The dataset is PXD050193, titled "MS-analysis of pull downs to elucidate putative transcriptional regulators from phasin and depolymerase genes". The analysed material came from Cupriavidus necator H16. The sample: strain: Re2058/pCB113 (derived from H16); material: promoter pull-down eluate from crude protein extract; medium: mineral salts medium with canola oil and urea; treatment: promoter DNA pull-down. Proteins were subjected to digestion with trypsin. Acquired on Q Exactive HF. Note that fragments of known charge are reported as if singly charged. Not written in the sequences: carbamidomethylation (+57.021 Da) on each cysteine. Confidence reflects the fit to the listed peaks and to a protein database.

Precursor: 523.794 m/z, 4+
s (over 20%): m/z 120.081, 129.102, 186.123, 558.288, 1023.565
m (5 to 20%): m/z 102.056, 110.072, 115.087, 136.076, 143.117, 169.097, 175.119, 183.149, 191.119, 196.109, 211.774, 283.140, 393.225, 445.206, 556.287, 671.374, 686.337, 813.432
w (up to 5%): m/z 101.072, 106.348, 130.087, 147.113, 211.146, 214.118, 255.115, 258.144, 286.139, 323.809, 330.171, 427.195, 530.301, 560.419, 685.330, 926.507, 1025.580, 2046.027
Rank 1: SGKGDIIVNGKPIKEYFAR
Match probability: 0.99
Monoisotopic mass: 2091.1477 Da
Matched intensity: 53%
Bond coverage: 10 of 18
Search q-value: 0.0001
Species: Cupriavidus necator
Observed mass: 2091.147 Da
Residues whose order the peaks leave open: S1-D5, V8-K11, F17-A18
Annotated peaks: 102.056: immonium E, 120.081: immonium F, 136.076: immonium Y, 175.119: y1+, 183.149: int PI-CO, 186.123: int GK, 211.146: int PI, 214.118: int VN, 258.144: int KE, 286.139: int GDI, 393.225: y3+, 427.195: b5-H2O+, 445.206: b5+, 556.287: y4+, 558.288: b6+, 671.374: b7+, 685.330: y5+, 813.432: y6+, 926.507: y7+, 1023.565: y8+